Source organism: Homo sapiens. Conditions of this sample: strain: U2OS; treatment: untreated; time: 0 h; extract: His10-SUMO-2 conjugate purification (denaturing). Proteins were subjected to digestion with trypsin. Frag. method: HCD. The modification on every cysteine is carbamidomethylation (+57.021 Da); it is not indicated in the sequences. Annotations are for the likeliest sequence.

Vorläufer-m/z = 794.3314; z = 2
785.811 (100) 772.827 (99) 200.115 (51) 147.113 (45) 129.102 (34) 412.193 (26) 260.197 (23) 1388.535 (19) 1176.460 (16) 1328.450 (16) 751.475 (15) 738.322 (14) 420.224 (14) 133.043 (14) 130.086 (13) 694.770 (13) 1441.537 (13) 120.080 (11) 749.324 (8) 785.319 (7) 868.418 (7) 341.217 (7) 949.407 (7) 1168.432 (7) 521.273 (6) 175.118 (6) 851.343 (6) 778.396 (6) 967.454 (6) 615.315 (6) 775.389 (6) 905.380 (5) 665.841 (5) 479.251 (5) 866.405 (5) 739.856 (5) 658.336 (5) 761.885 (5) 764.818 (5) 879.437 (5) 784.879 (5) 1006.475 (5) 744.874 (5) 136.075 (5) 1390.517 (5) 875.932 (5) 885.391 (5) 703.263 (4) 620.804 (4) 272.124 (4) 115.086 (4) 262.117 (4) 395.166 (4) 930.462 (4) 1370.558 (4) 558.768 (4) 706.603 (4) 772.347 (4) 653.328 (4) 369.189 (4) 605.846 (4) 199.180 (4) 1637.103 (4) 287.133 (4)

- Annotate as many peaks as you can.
  120.080	F immonium
129.102	y(1)-H2O
130.086	y(1)-NH3
133.043	C(cam) immonium
147.113	y(1)
200.115	b(1)
260.197	y(2)
395.166	b(3)-NH3
412.193	b(3)
420.224	y(3)
521.273	y(4)
694.770	y(11)++
703.263	b(5)
738.322	y(6)
785.319	parent-H2O++
785.811	parent-NH3++
885.391	y(7)
1168.432	b(9)
1176.460	y(9)
1328.450	b(10)
1388.535	y(11)
1441.537	b(11)

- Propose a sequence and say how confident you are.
  - [Carbamyl]-RPDCMFGCTCLK (confident, 99%)

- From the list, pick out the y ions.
  y1, y2, y3, y4, y6, y7, y9 and y11.

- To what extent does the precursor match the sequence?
  A theoretical m/z of 794.3304 puts the error at +1.3 ppm.